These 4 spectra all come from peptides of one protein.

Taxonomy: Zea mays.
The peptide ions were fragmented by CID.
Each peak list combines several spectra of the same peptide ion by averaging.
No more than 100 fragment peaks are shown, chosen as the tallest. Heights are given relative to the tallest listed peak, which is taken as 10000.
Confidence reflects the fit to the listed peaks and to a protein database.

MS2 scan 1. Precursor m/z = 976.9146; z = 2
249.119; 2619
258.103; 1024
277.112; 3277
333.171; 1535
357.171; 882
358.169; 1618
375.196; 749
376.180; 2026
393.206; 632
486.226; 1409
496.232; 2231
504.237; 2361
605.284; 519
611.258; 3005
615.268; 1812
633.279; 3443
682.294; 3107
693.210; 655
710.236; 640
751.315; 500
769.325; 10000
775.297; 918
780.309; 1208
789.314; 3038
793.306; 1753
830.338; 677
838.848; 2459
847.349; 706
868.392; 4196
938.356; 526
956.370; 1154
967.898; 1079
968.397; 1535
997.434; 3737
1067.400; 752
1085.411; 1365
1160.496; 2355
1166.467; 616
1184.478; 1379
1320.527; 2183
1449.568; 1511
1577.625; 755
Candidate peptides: {"EFVQEC[+57.0215]YEVSADYEGK": 0.99}
Peak identities: 249.119 -> a2; 258.103 -> int QE; 277.112 -> b2; 333.171 -> y3; 357.171 -> int VQE; 358.169 -> b3-H2O; 375.196 -> int FVQ; 376.180 -> b3; 486.226 -> b4-H2O; 496.232 -> y4; 504.237 -> b4; 605.284 -> a5; 611.258 -> y5; 615.268 -> b5-H2O; 633.279 -> b5; 682.294 -> y6; 751.315 -> y7-H2O; 769.325 -> y7; 775.297 -> b6-H2O; 780.309 -> y13-H2O++; 789.314 -> y13++; 793.306 -> b6; 830.338 -> y14-NH3++; 838.848 -> y14++; 868.392 -> y8; 938.356 -> b7-H2O; 956.370 -> b7; 967.898 -> precursor-H2O++; 968.397 -> precursor-NH3++; 997.434 -> y9; 1067.400 -> b8-H2O; 1085.411 -> b8; 1160.496 -> y10; 1166.467 -> b9-H2O; 1184.478 -> b9; 1320.527 -> y11; 1449.568 -> y12; 1577.625 -> y13

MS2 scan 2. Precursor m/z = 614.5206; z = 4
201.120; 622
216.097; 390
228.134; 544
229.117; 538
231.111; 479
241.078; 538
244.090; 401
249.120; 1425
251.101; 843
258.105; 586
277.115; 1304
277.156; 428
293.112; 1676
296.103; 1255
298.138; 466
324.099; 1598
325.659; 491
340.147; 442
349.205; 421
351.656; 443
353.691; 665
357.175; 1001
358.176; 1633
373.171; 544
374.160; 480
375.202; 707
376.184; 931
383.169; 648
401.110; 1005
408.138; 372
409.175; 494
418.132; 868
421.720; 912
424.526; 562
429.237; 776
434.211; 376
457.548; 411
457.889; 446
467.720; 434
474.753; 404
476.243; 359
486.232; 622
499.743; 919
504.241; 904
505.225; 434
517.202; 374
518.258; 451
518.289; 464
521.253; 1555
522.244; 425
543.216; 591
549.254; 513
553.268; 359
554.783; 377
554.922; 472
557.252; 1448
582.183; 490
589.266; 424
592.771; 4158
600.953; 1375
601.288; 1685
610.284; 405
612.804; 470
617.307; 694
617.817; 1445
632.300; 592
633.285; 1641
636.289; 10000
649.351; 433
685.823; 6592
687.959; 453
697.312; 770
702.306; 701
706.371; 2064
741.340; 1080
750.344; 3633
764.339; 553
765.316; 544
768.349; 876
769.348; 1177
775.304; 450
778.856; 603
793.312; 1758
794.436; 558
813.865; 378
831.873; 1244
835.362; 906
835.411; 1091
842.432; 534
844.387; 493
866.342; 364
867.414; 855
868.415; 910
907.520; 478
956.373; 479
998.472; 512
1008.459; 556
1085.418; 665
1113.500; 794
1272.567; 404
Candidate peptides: {"EFVQEC[+57.0215]YEVSADYEGKGDTTK": 0.99}
Peak identities: 201.120 -> int EV-CO; 228.134 -> int VQ; 229.117 -> int EV; 249.120 -> a2; 258.105 -> int QE; 277.115 -> b2; 293.112 -> int YE; 296.103 -> int C[+57.0215]Y-CO; 324.099 -> int C[+57.0215]Y; 349.205 -> y3; 353.691 -> y7++; 357.175 -> int VQE; 358.176 -> b3-H2O; 373.171 -> int VSAD; 375.202 -> int FVQ; 376.184 -> b3; 408.138 -> int DYE; 418.132 -> int QEC[+57.0215]; 424.526 -> y12+++; 457.548 -> y13+++; 457.889 -> y13+++ isotope; 476.243 -> a4; 486.232 -> b4-H2O; 499.743 -> y9++; 504.241 -> b4; 517.202 -> int VQEC[+57.0215]; 521.253 -> y5; 554.922 -> y15+++; 557.252 -> y10++; 582.183 -> int EC[+57.0215]YE; 592.771 -> y11++; 633.285 -> b5; 636.289 -> y12++; 649.351 -> y6; 685.823 -> y13++; 706.371 -> y7; 741.340 -> y14-H2O++; 750.344 -> y14++; 765.316 -> a6; 775.304 -> b6-H2O; 793.312 -> b6; 831.873 -> y15++; 835.411 -> y8; 956.373 -> b7; 998.472 -> y9; 1085.418 -> b8; 1113.500 -> y10

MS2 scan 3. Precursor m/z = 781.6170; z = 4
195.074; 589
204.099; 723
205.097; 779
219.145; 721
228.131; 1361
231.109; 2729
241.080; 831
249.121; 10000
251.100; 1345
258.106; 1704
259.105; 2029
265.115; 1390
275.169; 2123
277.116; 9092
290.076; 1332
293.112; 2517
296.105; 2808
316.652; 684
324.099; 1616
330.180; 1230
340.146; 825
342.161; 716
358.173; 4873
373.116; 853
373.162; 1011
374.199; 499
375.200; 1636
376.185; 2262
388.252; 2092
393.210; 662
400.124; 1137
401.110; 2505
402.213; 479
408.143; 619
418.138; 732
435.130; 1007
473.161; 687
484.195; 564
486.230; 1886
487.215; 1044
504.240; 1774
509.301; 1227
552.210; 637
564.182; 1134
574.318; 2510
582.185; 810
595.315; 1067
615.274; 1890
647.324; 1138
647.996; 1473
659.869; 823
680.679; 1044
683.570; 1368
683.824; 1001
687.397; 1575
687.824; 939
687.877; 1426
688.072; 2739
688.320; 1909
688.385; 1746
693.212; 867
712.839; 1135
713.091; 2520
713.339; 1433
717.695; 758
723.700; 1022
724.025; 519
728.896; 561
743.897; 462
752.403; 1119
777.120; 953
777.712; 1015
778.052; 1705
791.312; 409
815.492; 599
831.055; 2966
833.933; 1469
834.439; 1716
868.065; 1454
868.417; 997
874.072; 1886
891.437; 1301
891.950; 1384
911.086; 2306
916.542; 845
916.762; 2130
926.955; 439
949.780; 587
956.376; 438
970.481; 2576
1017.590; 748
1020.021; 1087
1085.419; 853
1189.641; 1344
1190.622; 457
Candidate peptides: {"EFVQEC[+57.0215]YEVSADYEGKGDTTKLGELGAK": 0.99}
Peak identities: 228.131 -> int VQ; 249.121 -> a2; 258.106 -> int QE; 259.105 -> b2-H2O; 265.115 -> int YE-CO; 275.169 -> y3; 277.116 -> b2; 290.076 -> int EC[+57.0215]; 293.112 -> int YE; 296.105 -> int C[+57.0215]Y-CO; 324.099 -> int C[+57.0215]Y; 358.173 -> b3-H2O; 375.200 -> int FVQ; 376.185 -> b3; 388.252 -> y4; 400.124 -> int QEC[+57.0215]-H2O; 408.143 -> int DYE; 418.138 -> int QEC[+57.0215]; 486.230 -> b4-H2O; 487.215 -> b4-NH3; 504.240 -> b4; 509.301 -> y10++; 552.210 -> int C[+57.0215]YEV; 574.318 -> y6; 582.185 -> int EC[+57.0215]YE; 595.315 -> y12++; 615.274 -> b5-H2O; 647.324 -> y19+++; 687.397 -> y7; 687.824 -> y25++++; 687.877 -> y14++; 688.072 -> y25++++ isotope; 688.320 -> y25++++ 2nd isotope; 688.385 -> y14++ isotope; 743.897 -> y15-NH3++; 752.403 -> y15++; 777.120 -> precursor-H2O++++; 777.712 -> y22+++; 778.052 -> y22+++ isotope; 815.492 -> y8; 831.055 -> y23+++; 833.933 -> y16++; 834.439 -> y16++ isotope; 874.072 -> y24+++; 891.437 -> y17++; 891.950 -> y17++ isotope; 916.542 -> y9; 916.762 -> y25+++; 926.955 -> y18++; 949.780 -> y26+++; 956.376 -> b7; 970.481 -> y19++; 1017.590 -> y10; 1020.021 -> y20++; 1085.419 -> b8; 1189.641 -> y12

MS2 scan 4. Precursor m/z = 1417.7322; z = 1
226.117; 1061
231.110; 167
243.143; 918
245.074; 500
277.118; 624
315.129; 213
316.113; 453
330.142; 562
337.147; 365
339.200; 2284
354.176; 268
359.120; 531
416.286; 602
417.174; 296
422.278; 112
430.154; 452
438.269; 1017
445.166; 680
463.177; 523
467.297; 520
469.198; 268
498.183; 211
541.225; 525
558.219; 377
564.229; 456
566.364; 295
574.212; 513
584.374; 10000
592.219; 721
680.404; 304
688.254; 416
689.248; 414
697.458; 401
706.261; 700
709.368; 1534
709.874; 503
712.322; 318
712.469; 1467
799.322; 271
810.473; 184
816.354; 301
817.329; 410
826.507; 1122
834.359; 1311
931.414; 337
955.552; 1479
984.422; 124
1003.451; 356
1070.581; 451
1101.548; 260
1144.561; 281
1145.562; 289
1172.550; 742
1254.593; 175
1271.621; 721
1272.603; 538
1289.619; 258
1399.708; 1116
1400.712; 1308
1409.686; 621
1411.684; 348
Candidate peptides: {"EFADENKPAGLVK": 0.99}
Peak identities: 226.117 -> int PAG; 243.143 -> int NK; 245.074 -> int DE; 277.118 -> b2; 316.113 -> int ADE; 339.200 -> int PAGL; 359.120 -> int DEN; 416.286 -> y4; 430.154 -> int ADEN; 438.269 -> int PAGLV; 463.177 -> b4; 564.229 -> a5; 584.374 -> y6; 592.219 -> b5; 688.254 -> b6-H2O; 689.248 -> b6-NH3; 706.261 -> b6; 712.469 -> y7; 816.354 -> b7-H2O; 817.329 -> b7-NH3; 826.507 -> y8; 834.359 -> b7; 931.414 -> b8; 955.552 -> y9; 984.422 -> b9-H2O; 1070.581 -> y10; 1144.561 -> a11; 1145.562 -> a11 isotope; 1172.550 -> b11; 1254.593 -> b12-NH3; 1271.621 -> b12; 1399.708 -> precursor-H2O; 1400.712 -> precursor-NH3

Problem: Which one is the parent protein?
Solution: Phosphoenolpyruvate carboxylase 1 (PEP1, P04711).

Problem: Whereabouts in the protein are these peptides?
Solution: EFVQECYEVSADYEGK (59-74), EFVQECYEVSADYEGKGDTTK (59-79), EFVQECYEVSADYEGKGDTTKLGELGAK (59-86), EFADENKPAGLVK (928-940).

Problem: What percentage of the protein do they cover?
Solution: 4% of the sequence (41 out of 970 residues).